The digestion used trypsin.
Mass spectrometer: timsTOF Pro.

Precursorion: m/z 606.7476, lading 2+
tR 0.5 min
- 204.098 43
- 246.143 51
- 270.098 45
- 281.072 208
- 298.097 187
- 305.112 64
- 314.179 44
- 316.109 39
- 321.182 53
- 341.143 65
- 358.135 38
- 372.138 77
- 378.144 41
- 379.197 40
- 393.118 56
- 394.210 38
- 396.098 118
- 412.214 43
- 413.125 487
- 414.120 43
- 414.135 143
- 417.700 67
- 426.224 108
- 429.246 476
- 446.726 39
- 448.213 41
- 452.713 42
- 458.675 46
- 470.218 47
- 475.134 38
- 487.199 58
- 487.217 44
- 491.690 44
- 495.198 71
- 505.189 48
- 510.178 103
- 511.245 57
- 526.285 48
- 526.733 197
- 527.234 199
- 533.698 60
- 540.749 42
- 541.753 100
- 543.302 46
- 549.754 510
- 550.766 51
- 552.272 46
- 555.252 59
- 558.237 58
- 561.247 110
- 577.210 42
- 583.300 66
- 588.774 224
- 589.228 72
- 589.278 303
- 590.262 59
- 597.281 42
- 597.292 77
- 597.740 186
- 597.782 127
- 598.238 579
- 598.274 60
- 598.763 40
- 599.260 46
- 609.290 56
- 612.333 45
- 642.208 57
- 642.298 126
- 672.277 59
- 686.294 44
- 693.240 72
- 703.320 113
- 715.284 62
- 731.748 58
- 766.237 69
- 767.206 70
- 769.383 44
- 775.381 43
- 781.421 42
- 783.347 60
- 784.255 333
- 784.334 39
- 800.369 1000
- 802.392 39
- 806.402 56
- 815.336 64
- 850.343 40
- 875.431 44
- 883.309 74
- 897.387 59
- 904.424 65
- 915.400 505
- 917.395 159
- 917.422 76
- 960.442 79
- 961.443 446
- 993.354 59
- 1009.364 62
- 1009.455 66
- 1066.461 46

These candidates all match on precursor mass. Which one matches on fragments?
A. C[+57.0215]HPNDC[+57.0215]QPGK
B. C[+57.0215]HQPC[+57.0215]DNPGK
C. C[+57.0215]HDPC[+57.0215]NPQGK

Answer: C

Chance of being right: 98%
Labelled peaks:
b2 298.097
b3 413.125
y4 429.246
b8^2 505.189
b4 510.178
y9^2 526.733
y9^2 M+1 527.234
b9^2 533.698
precursor-18^2 597.740
precursor-17^2 598.238
y6-17 686.294
y6 703.320
b6-18 766.237
y7-17 783.347
b6 784.255
y7 800.369
y8-18 897.387
y8 915.400
b8 1009.364